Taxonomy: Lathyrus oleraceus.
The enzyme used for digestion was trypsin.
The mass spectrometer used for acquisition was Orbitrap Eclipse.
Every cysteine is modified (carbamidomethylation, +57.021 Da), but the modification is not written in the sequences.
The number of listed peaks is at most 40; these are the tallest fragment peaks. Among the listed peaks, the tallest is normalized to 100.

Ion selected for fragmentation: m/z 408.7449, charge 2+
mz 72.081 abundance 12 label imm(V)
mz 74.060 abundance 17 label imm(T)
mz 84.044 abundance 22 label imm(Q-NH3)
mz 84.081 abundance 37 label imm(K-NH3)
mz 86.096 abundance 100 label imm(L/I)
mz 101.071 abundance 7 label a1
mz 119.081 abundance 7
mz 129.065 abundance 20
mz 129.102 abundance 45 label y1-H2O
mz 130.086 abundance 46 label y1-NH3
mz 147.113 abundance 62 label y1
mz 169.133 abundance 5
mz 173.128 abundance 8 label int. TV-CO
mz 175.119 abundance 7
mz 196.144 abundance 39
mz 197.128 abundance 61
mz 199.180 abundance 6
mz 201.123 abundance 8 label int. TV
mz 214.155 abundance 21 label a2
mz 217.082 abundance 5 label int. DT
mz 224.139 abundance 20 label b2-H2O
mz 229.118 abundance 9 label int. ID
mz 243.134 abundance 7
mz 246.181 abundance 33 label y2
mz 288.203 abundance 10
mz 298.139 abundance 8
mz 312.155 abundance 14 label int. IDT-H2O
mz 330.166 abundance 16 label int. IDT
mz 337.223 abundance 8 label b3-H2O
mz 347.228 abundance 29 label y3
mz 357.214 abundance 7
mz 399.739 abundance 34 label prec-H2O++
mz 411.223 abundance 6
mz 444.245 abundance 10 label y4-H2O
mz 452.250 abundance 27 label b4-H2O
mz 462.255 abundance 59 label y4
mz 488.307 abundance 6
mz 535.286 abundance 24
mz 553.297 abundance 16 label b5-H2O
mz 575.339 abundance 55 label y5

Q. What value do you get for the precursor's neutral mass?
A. Neutral mass = 2 × (m/z − 1.00728) = 815.475 Da.

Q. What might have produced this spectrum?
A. QIIDTVK, probability 0.99

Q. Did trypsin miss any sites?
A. No, none.

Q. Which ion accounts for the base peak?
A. Ion imm(L/I) is the peak at m/z 86.096: the immonium ion of leucine or isoleucine.